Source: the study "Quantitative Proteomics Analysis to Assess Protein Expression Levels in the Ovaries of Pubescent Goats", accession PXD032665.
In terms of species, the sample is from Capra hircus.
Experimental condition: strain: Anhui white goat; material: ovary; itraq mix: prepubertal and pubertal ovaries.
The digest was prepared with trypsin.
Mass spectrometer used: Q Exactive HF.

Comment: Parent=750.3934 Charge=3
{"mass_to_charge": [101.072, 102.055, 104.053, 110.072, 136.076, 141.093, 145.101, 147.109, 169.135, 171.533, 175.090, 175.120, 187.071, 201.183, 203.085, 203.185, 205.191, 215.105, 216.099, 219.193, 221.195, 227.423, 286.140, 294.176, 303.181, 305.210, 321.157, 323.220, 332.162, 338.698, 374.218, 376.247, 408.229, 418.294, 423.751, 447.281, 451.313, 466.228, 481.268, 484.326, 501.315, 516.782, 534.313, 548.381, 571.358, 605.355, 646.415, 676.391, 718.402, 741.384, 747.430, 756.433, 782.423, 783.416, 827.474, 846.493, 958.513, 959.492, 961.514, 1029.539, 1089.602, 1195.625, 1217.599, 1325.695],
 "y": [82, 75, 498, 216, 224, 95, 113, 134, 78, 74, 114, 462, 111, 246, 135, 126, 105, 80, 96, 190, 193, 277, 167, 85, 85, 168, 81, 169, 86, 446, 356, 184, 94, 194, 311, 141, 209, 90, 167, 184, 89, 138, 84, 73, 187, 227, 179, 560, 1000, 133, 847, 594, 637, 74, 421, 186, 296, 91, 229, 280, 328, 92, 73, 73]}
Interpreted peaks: 175.120 (y1), 484.326 (y4), 571.358 (y5), 756.433 (y7), 827.474 (y8), 958.513 (y9), 1029.539 (y10), 1217.599 (y12), 376.247 (b1), 447.281 (b2), 534.313 (b3), 605.355 (b4), 676.391 (b5), 747.430 (b6), 846.493 (b7), 961.514 (b8), 1089.602 (b10), 175.090 (int(MA-CO)), 187.071 (int(DA)), 203.085 (int(MA)), 216.099 (int(QS)), 286.140 (int(AVD)), 101.072 (imm(Q)), 104.053 (imm(M)), 305.210 (tag ion)
Sequence: [+304.2054]-AASAAAVDAGMAMAGQSPVLR
Conf.: confident, 99%
Modifications: an iTRAQ 8-plex tag on the N-terminus
Chemical formula: C87[13C]7H161N28[15N]O30S2
Monoisotopic mass: 2248.1611 Da
Precursor mass error: -1.2 ppm
Share of listed intensity explained: 48%
Bond coverage: 17 of 20
From protein: Polypyrimidine tract-binding protein 1 (PTBP1, A0A8C2S7S1)
Position in protein: 281-301
Taxon: Capra hircus
Neutral mass: 2248.158 Da
Residues whose order the peaks leave open: G15-Q16, P18-L20